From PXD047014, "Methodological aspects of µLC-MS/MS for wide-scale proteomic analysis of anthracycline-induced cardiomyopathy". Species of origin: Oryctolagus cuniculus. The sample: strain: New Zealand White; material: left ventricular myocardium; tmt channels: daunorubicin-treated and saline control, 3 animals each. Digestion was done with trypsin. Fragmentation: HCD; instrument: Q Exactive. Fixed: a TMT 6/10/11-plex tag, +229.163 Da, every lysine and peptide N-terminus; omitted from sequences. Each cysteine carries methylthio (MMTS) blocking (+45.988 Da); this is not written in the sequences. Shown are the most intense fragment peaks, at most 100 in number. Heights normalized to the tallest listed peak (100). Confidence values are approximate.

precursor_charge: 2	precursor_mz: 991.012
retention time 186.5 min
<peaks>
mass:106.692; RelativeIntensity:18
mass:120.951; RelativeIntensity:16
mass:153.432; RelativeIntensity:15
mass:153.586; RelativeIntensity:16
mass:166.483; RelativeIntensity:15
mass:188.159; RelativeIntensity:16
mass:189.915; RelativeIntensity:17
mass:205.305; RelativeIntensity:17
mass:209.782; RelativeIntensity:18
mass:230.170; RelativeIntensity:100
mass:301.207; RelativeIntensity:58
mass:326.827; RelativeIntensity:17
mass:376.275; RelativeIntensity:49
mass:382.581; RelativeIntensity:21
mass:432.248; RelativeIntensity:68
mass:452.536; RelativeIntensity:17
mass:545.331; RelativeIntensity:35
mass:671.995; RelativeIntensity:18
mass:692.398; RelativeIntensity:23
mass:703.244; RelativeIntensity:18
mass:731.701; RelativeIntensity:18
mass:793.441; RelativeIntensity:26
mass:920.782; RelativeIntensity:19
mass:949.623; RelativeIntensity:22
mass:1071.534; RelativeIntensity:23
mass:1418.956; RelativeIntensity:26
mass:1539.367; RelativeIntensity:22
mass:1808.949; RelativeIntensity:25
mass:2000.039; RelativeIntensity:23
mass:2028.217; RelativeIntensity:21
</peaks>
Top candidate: AMLFTYDQYQDK [0.99]
Calculated mass: 1980.0068 Da; Order taken from the database: Y6-D7, Q8-D11
Marked peaks: 230.170 intact tag, 301.207 b1+, 376.275 y1+, 432.248 b2+, 545.331 b3+, 692.398 b4+, 793.441 b5+, 1071.534 b7+